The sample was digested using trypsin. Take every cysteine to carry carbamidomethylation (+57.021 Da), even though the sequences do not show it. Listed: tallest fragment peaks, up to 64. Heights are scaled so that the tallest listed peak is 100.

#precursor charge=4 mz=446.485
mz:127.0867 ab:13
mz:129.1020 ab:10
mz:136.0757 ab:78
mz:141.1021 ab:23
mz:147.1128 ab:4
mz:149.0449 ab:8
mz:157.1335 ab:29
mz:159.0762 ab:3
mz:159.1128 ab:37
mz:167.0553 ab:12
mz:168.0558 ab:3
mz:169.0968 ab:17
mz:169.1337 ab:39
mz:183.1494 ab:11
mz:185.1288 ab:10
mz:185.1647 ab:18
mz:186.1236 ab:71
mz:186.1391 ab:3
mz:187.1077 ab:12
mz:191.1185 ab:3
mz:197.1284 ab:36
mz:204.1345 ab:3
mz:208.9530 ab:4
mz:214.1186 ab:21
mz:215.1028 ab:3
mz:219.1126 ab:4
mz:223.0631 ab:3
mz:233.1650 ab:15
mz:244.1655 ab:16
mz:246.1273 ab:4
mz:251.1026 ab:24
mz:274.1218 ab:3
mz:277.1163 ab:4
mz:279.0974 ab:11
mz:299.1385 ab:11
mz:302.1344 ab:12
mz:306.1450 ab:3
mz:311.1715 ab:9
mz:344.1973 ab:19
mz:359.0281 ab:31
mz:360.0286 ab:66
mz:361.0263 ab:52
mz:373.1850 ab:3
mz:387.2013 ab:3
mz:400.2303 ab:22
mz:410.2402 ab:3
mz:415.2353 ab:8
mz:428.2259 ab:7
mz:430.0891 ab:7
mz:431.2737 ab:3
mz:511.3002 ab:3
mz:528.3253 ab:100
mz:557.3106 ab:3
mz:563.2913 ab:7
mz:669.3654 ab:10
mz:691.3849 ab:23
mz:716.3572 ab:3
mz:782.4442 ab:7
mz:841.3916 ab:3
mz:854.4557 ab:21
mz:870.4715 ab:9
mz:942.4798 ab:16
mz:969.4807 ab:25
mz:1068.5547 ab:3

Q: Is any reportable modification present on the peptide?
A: None.

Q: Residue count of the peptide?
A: It contains 15 residues.

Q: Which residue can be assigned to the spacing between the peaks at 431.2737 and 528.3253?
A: Gap 97.0516: proline (P), residue mass 97.0528.

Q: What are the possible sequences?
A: NVPVFASVDYYPQRK [firm, 99%]

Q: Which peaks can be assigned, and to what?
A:
- y1-H2O, 129.1020
- Imm-Y, 136.0757
- y1, 147.1128
- a2, 186.1236
- b2, 214.1186
- int(SVD), 302.1344
- int(FAS), 306.1450
- b3, 311.1715
- int(PVF), 344.1973
- b4, 410.2402
- int(PVFA), 415.2353
- y3, 431.2737
- y4-NH3, 511.3002
- y4, 528.3253
- b5, 557.3106
- y5, 691.3849
- y6, 854.4557
- y7, 969.4807
- y8, 1068.5547

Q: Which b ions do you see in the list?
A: b2, b3, b4 and b5.